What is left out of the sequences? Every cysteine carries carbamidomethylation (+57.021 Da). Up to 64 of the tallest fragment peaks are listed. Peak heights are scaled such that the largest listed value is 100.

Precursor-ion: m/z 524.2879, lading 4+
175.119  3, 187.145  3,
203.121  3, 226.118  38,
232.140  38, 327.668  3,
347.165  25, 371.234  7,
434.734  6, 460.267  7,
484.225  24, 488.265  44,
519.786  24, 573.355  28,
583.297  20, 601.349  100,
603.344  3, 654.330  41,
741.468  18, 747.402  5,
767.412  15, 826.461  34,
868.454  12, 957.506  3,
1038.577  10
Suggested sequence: RSMILPQMVGLTIAVHN[+0.9840]GR, probability 99%
Theoretical neutral mass: 2093.1238 Da
Matched intensity: 94%
Bonds covered: 13 of 18
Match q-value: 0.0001
Protein: Small ribosomal subunit protein uS19 (rpsS, Q88QN1)
Species: Pseudomonas putida
Precursor neutral mass: 2093.122 Da
Fragment ions: y1 175.119 | PQ internal 226.118 | y2 232.140 | y6++ 327.668 | y3 347.165 | y8++ 434.734 | a4 460.267 | y4 484.225 | b4 488.265 | y10++ 519.786 | a5 573.355 | y5 583.297 | b5 601.349 | y6 654.330 | y14++ 747.402 | y7 767.412 | b7 826.461 | y8 868.454 | b8 957.506 | y10 1038.577

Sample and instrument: Organism of origin: Pseudomonas putida KT2440. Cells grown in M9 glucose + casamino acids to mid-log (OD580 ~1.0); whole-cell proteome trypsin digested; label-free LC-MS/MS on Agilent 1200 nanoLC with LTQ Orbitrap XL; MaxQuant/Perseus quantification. Experimental condition: strain: PaW85 (KT2440 isogenic); material: whole cells; genotype: wild type; medium: M9 glucose + casamino acids; time: mid-log phase. Digested with trypsin. Tandem mass spectra were obtained on LTQ Orbitrap XL.